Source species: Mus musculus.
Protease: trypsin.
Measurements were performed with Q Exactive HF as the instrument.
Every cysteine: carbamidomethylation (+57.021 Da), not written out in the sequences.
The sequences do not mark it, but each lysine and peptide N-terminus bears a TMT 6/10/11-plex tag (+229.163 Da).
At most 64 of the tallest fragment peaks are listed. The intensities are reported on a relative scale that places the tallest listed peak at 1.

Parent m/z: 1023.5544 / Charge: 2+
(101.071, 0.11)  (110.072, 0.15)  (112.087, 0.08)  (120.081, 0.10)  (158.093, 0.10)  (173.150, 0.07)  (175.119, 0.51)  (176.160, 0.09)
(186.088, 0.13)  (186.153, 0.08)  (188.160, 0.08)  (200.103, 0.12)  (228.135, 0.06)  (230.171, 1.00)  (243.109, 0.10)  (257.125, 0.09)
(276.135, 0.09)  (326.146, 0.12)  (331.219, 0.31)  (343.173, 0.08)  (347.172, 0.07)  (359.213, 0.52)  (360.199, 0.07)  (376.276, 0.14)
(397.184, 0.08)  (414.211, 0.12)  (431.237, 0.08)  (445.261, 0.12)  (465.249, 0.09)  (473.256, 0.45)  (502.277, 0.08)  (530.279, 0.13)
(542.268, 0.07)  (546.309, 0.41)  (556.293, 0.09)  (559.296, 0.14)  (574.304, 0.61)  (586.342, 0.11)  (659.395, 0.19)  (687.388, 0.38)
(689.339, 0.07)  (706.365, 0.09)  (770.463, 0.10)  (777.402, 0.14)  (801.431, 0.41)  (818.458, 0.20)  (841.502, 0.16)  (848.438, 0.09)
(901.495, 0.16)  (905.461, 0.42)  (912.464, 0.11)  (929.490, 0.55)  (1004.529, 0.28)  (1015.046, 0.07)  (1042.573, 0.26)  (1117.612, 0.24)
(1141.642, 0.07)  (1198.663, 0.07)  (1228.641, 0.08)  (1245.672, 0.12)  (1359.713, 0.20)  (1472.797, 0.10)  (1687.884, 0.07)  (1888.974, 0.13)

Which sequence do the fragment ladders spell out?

The precursor has m/z 1023.5544 and charge 2+, which gives a neutral mass of 2045.094 Da.

y series, C-terminal end first, starting from the mass of water plus a proton (19.018):
y1 175.119: +156.101 = R
y3 360.199: +185.080 = possibly A + N, or G + Q (order not shown)
y4 431.237: +71.038 = A
y5 502.277: +71.040 = A
y6 559.296: +57.019 = G
y7 706.365: +147.069 = F
y8 777.402: +71.037 = A
y9 848.438: +71.036 = A
y10 905.461: +57.023 = G
y11 1004.529: +99.068 = V
y12 1117.612: +113.083 = L/I
y13 1245.672: +128.060 = Q
y14 1359.713: +114.041 = N
y15 1472.797: +113.084 = L/I
y17 1687.884: +215.087 = possibly N + T, or Q + S (order not shown)
From the final y ion to the full peptide (MH+): 358.22 = E with the terminal +229.16

Start at 1.007 (a proton) and follow the b series from the N-terminus:
b1 359.213: +358.206 = E with the terminal +229.16
b2 473.256: +114.043 = N
b3 574.304: +101.048 = T
b4 687.388: +113.084 = L/I
b5 801.431: +114.043 = N
b6 929.490: +128.059 = Q
b7 1042.573: +113.083 = L/I
b8 1141.642: +99.069 = V
b9 1198.663: +57.021 = G

These singly charged ions give only part of the sequence: ENTLNQLVGAAFGAA[gap 185.080]R. Read L as L or I.

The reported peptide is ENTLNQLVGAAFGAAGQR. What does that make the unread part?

185.080 Da is GQ, whose residues add up to 185.080.
The peptide's calculated mass is 2045.086 Da.

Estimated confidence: 99%
Peak annotations: {"175.119": "y1", "360.199": "y3", "431.237": "y4", "502.277": "y5", "559.296": "y6", "706.365": "y7", "777.402": "y8", "848.438": "y9", "905.461": "y10", "1004.529": "y11", "1117.612": "y12", "1245.672": "y13", "1359.713": "y14", "1472.797": "y15", "1687.884": "y17", "359.213": "b1", "473.256": "b2", "574.304": "b3", "687.388": "b4", "801.431": "b5", "929.490": "b6", "1042.573": "b7", "1141.642": "b8", "1198.663": "b9", "158.093": "y1-17", "343.173": "y3-17", "414.211": "y4-17", "542.268": "y6-17", "689.339": "y7-17", "1228.641": "y13-17", "556.293": "b3-18", "912.464": "b6-17", "331.219": "a1", "445.261": "a2", "546.309": "a3", "659.395": "a4", "901.495": "a6", "1015.046": "parent-17^2+", "186.088": "int. GQ", "200.103": "int. GAA", "228.135": "int. LN", "243.109": "int. NQ", "257.125": "int. AGQ", "276.135": "int. AFG", "347.172": "int. GAAF", "101.071": "imm(Q)", "112.087": "imm(R-17)", "120.081": "imm(F)", "230.171": "intact tag"}